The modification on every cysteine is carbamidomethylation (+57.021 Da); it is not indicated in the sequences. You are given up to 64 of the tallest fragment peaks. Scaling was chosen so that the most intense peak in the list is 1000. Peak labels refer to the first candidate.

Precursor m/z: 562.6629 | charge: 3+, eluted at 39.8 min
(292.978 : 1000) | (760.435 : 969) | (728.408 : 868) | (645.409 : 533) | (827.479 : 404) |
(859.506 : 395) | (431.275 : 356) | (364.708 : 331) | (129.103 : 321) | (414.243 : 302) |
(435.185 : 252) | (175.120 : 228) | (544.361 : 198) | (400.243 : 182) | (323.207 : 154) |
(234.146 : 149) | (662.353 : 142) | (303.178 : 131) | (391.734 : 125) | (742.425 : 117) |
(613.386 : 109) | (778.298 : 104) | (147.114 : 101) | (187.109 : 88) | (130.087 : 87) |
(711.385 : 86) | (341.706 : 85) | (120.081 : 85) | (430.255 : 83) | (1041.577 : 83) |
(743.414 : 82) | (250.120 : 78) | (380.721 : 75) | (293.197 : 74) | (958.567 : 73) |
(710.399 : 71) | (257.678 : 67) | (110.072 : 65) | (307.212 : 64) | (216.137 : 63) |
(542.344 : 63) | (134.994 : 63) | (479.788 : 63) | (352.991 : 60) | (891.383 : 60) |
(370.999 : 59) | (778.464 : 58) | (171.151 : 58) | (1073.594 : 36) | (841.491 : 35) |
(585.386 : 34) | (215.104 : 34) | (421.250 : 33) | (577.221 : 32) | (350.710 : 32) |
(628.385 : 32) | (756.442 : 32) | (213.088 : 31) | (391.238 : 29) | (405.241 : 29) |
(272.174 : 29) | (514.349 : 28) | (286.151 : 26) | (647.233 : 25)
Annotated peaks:
- y1, 175.120
- y2, 303.178
- y3, 431.275
- y4, 544.361
- y5, 645.409
- y5²⁺, 323.207
- y6, 760.435
- y6²⁺, 380.721
- y7, 859.506
- y7²⁺, 430.255
- y8, 958.567
- y8²⁺, 479.788
- y9, 1073.594
- b5, 542.344
- b6, 613.386
- b7, 728.408
- b7²⁺, 364.708
- b8, 827.479
- b8²⁺, 414.243
- b10, 1041.577
- b14²⁺, 756.442
- y2-NH3, 286.151
- y5-NH3, 628.385
- y6-H2O, 742.425
- y6-NH3, 743.414
- y7-H2O, 841.491
- y7-H2O²⁺, 421.250
- b7-H2O, 710.399
- b7-NH3, 711.385
- b8-H2O²⁺, 405.241
- a5, 514.349
- a6, 585.386
- internal DV-CO, 187.109
- internal DV, 215.104
Proposed peptides:
1. RKGSLADVVDTLKQR (confident, 99%)
Mass error: +5.0 ppm; Intensity explained: 63%; Bonds covered: 10 of 14; Source protein: Transcription factor SOX-5 (SOX5, P35711); Protein's organism: Homo sapiens; Order not fixed by the main ion series: R1-L5

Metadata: Sample source (organism): Homo sapiens. Proteolytic enzyme: trypsin. Peptide fragmentation: HCD.